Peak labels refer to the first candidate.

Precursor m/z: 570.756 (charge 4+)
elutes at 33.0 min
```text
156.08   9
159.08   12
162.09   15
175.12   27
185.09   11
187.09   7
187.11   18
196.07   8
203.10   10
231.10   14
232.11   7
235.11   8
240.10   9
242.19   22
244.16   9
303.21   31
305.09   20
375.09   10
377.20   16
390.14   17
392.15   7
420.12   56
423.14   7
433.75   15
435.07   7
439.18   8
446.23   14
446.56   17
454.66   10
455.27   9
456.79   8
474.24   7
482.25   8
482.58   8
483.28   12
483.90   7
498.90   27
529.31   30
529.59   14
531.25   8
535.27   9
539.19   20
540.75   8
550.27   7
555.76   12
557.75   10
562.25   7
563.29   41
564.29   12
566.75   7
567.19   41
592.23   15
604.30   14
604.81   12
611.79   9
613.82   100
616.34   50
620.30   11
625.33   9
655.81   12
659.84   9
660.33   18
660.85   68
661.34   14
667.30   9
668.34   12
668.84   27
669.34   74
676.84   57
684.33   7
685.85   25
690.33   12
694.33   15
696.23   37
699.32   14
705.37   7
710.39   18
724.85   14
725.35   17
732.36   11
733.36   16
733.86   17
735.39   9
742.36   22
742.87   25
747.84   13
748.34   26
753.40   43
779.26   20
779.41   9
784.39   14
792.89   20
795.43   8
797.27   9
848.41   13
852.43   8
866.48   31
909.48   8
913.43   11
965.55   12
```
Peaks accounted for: 175.12 [y1 +R]; 303.21 [y2 +K]; 529.31 [y4 +PE]; 616.34 [y5 +S]; 753.40 [y6 +H]; 377.20 [y6 2+]; 866.48 [y7 +L]; 433.75 [y7 2+]; 965.55 [y8 +V]; 483.28 [y8 2+]; 563.29 [y9 2+ +C[Carbamidomethyl]]; 613.82 [y10 2+ +T]; 742.36 [y12 2+ +EQ]; 792.89 [y13 2+ +T]; 305.09 [b2 +[Carbamidomethyl]-SC[Carbamidomethyl]]; 420.12 [b3 +D]; 567.19 [b4 +F]; 696.23 [b5 +E]; 797.27 [b6 +T]; 735.39 [y6-H2O]; 604.81 [y10-H2O 2+]; 668.84 [y11-H2O 2+]; 669.34 [y11-NH3 2+]; 733.36 [y12-H2O 2+]; 848.41 [y14-H2O 2+]; 779.26 [b6-H2O]; 539.19 [a4]; 185.09 [SP internal]; 203.10 [ET-CO internal]; 231.10 [ET internal]; 733.86 [y12-H2O 2+ isotope]; 742.87 [y12 2+ isotope]
What it could be:
1. [Carbamidomethyl]-SC[Carbamidomethyl]DFETEQTC[Carbamidomethyl]VLHSPEKR | very likely, 90%
Mods: carbamidomethylation on the N-terminus, carbamidomethylation on C2 and carbamidomethylation on C10; Elemental formula: C93H146N28O35S2; Monoisotopic mass: 2278.9947 Da; Bonds covered: 14 of 17; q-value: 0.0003

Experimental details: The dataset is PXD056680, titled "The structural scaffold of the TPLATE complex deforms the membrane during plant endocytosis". Organism(s): Arabidopsis thaliana. The proteins were cleaved with trypsin.